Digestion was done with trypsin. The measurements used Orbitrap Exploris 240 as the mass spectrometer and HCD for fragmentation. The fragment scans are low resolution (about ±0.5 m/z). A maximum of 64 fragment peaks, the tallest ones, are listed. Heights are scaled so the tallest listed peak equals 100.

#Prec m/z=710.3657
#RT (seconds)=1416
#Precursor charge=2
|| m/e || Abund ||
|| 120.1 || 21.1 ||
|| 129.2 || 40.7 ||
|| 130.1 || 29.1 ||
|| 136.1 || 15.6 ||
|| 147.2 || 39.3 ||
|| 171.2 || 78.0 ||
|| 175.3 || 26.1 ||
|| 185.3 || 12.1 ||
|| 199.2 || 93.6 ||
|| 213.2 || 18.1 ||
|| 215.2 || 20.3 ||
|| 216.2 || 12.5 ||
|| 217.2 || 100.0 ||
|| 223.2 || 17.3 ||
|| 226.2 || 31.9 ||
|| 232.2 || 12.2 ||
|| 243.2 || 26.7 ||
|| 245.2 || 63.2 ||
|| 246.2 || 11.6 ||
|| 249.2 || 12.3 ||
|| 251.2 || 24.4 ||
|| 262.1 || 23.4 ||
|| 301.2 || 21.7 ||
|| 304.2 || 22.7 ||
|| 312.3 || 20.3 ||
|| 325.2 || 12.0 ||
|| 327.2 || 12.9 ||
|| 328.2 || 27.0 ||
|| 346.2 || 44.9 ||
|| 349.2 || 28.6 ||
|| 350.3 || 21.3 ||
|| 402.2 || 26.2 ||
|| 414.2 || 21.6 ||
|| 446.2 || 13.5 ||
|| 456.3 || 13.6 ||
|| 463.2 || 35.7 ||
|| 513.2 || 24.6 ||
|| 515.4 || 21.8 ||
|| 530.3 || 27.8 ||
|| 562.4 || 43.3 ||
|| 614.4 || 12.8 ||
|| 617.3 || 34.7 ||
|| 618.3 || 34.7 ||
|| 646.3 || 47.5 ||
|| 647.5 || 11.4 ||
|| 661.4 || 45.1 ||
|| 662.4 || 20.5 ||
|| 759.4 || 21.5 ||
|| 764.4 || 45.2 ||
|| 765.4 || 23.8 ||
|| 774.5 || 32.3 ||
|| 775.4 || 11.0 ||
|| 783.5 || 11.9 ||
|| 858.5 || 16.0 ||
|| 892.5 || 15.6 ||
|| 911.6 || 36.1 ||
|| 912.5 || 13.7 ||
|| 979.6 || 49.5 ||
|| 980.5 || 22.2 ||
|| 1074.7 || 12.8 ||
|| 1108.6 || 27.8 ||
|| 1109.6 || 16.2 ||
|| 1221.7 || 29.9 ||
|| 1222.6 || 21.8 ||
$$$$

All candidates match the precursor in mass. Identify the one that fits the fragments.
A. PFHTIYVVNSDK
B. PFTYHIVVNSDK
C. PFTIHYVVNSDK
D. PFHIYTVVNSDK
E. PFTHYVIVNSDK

Chosen: B (PFTYHIVVNSDK). b and y ions matched in the spectrum: 9 for A, 15 for B, 11 for C, 9 for D and 12 for E.

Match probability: 99%
Ions assigned:
Imm-F: 120.1
y1-H2O: 129.2
Imm-Y: 136.1
y1: 147.2
a2: 217.2
b2: 245.2
y2: 262.1
b3-H2O: 328.2
b3: 346.2
y3: 349.2
y4-NH3: 446.2
y8++: 456.3
y4: 463.2
y5: 562.4
b5: 646.3
b5 13C: 647.5
y6: 661.4
y6 13C: 662.4
b6: 759.4
y7: 774.5
y7 13C: 775.4
b7: 858.5
y8: 911.6
y8 13C: 912.5
y9: 1074.7